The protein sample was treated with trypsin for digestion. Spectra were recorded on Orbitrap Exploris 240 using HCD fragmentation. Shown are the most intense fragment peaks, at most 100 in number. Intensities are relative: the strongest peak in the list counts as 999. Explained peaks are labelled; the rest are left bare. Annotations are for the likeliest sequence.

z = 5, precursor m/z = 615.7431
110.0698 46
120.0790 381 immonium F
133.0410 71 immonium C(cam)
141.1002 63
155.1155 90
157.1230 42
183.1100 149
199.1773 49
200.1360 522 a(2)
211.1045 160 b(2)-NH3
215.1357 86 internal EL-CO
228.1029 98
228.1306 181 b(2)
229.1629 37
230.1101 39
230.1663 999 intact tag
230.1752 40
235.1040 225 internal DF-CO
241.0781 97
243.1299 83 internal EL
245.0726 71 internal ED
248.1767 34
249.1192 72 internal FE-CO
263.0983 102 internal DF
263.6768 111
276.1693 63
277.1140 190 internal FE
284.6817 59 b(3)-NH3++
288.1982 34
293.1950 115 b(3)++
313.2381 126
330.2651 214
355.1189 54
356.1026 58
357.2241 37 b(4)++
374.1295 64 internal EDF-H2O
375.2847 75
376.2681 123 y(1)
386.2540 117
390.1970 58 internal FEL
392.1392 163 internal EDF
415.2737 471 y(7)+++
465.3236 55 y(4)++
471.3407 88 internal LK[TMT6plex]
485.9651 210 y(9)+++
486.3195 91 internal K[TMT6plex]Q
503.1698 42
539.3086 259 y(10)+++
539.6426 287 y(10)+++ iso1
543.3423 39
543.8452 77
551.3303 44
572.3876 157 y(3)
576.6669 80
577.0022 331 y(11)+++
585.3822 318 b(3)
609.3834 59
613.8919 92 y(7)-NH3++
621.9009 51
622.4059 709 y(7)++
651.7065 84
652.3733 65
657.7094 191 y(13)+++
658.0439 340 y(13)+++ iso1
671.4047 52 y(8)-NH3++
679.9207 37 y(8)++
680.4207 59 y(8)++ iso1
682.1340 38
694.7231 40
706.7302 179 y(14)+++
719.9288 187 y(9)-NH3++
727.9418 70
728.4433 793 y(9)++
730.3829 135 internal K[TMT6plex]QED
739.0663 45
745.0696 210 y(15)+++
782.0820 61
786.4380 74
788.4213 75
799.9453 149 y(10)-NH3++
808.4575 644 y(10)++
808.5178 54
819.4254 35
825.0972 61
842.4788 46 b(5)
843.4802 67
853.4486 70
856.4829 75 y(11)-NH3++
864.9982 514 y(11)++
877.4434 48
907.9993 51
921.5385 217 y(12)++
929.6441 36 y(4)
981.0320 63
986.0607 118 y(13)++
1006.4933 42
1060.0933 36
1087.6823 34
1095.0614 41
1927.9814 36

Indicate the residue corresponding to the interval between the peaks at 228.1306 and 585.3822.
The spacing comes out at 357.2516. That corresponds to lysine (K) with a TMT 6/10/11-plex tag, residue mass 357.2579.

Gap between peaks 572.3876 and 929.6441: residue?
The distance between the peaks is 357.2565, which fits the residue mass of lysine (K) with a TMT 6/10/11-plex tag, 357.2579.

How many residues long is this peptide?
Number of residues: 20.

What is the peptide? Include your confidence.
{"NLK[TMT6plex]QEDFELLC[Carbamidomethyl]PDGTRK[TMT6plex]PVK[TMT6plex]": 0.99}

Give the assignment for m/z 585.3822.
mz=585.3822; ion=b(3); description=the first 3 residues (NLK), charge 1+

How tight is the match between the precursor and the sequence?
From the calculated m/z, 615.7513, an error of -13.4 ppm follows.